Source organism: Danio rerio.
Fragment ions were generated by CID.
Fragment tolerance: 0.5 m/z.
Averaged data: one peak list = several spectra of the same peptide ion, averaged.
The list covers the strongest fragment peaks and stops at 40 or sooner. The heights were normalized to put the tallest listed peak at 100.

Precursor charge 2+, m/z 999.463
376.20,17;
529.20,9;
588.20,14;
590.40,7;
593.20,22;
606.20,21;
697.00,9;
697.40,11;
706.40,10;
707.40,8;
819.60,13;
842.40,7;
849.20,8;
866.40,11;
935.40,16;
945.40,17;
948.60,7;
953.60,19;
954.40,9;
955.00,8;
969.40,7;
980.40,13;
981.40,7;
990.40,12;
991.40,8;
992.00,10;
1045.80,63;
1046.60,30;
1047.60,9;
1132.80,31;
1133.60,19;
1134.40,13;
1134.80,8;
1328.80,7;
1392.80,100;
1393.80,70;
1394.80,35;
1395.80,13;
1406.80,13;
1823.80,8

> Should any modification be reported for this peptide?
Yes, this peptide has oxidation on M15.

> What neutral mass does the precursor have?
Take the m/z, subtract 1.00728, multiply what remains by 2, and you get 1996.911 Da.

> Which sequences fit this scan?
- MEDTEPYSPELLSAM[Oxidation]IR | 0.99

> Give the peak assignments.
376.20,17 b3;
529.20,9 unassigned;
588.20,14 b5-18;
590.40,7 unassigned;
593.20,22 y5;
606.20,21 b5;
697.00,9 y12^2;
697.40,11 unassigned;
706.40,10 y6;
707.40,8 unassigned;
819.60,13 y7;
842.40,7 unassigned;
849.20,8 unassigned;
866.40,11 b7;
935.40,16 b8-18;
945.40,17 unassigned;
948.60,7 y8;
953.60,19 b8;
954.40,9 b8 13C;
955.00,8 unassigned;
969.40,7 unassigned;
980.40,13 unassigned;
981.40,7 unassigned;
990.40,12 parent-18^2;
991.40,8 unassigned;
992.00,10 unassigned;
1045.80,63 y9;
1046.60,30 unassigned;
1047.60,9 unassigned;
1132.80,31 y10;
1133.60,19 unassigned;
1134.40,13 unassigned;
1134.80,8 unassigned;
1328.80,7 unassigned;
1392.80,100 y12;
1393.80,70 y12 13C;
1394.80,35 unassigned;
1395.80,13 unassigned;
1406.80,13 unassigned;
1823.80,8 b16

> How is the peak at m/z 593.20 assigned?
The peak at m/z 593.20 comes from y5, that is, the last 5 residues (SAMIR), charge 1+.

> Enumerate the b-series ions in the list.
b3, b5, b7, b8 and b16.

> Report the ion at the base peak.
m/z 1392.80 is assigned as y12, that is, the last 12 residues (PYSPELLSAMIR), charge 1+.